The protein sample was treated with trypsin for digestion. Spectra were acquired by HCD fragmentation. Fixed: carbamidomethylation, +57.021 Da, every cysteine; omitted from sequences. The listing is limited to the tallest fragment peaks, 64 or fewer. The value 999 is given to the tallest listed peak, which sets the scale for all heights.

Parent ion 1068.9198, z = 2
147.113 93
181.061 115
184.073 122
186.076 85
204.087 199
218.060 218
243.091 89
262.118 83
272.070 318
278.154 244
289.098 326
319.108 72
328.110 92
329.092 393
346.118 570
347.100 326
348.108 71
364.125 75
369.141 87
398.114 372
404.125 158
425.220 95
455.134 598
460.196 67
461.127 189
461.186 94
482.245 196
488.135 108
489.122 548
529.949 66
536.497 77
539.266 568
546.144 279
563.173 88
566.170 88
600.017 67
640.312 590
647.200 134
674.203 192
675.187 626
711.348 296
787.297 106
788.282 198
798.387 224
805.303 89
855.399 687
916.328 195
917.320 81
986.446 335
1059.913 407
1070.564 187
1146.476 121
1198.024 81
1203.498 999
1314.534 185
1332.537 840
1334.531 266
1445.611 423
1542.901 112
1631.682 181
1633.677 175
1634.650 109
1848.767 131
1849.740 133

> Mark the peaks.
147.113 → y1
218.060 → int. CG
262.118 → int. GGF
272.070 → b2-NH3
278.154 → y2
289.098 → b2
328.110 → b3-H2O
329.092 → b3-NH3
346.118 → b3
347.100 → int. CGE
404.125 → int. GCGE
425.220 → y3
482.245 → y4
488.135 → b4-H2O
489.122 → b4-NH3
539.266 → y5
546.144 → b5-NH3
563.173 → b5
640.312 → y6
674.203 → b6-H2O
675.187 → b6-NH3
711.348 → y7
787.297 → b7-H2O
788.282 → b7-NH3
798.387 → y8
805.303 → b7
855.399 → y9
916.328 → b8-H2O
917.320 → b8-NH3
986.446 → y10
1059.913 → precursor-H2O²⁺
1146.476 → y11
1203.498 → y12
1314.534 → y13-H2O
1332.537 → y13
1445.611 → y14
1631.682 → y16
1848.767 → y18

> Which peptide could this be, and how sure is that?
QCGCGEIEGCMGSATGGFMK - 99%

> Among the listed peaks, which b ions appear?
b2, b3, b5 and b7.

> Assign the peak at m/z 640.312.
m/z 640.312 is due to y6, that is, the last 6 residues (TGGFMK), charge 1+.

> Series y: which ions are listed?
y1, y2, y3, y4, y5, y6, y7, y8, y9, y10, y11, y12, y13, y14, y16 and y18.

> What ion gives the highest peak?
The peak at m/z 1203.498 is assigned to y12, which represents the last 12 residues (GCMGSATGGFMK), charge 1+.